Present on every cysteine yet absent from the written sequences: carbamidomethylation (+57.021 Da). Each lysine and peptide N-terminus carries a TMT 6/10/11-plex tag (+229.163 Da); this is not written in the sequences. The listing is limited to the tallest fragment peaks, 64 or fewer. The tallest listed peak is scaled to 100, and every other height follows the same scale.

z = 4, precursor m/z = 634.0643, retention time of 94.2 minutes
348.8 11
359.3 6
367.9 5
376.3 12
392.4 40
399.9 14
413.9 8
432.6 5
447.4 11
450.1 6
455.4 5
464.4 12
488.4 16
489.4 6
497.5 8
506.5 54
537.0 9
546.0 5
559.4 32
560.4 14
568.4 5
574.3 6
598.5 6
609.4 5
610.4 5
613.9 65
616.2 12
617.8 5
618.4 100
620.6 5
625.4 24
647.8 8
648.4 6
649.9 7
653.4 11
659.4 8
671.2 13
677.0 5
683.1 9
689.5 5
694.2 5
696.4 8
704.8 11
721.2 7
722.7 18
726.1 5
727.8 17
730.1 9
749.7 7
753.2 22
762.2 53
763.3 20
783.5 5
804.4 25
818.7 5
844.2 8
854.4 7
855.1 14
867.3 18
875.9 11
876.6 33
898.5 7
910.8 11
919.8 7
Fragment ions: y3+ +ALR (359.3) | y4+ +E (488.4) | y5+ +A (559.4) | y6+ +H (696.4) | y6++ (348.8) | y7+ +S (783.5) | y7++ (392.4) | y8+ +D (898.5) | y9++ +L (506.5) | y13++ (722.7) | y14++ +Y (804.4) | y15++ +T (854.4) | b5+ (689.5) | b7++ +HT (464.4) | b10++ +YGF (647.8) | b11++ +I (704.8) | b12++ +D (762.2) | b14++ +LD (875.9) | y4+ isotope (489.4) | y5+ isotope (560.4)
Peptide call: TGPM[+15.9949]GHTYGFIDLDSHAEALR
Probability: 99%
Backbone bonds with an ion: 13 of 20; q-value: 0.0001; Protein: RNA-binding protein 6 (RBM6, P78332); Position in protein: 694-714; Order not fixed by the main ion series: T1-G5, G9-F10, A19-R21

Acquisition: The sample was sourced from Homo sapiens. Sample details: run type: fraction series; strain: Jurkat; material: cells; health: T-cell acute lymphoblastic leukemia cell line; time: 4 hours; tmt channels: vehicle (DMSO) x3, ALV1 1 µM, ALV2 1 µM; fraction: 12. Proteins were cut into peptides with trypsin. MS/MS on Orbitrap Fusion Lumos, fragmentation by CID. Fragment masses are of low resolution, good to about 0.5 m/z.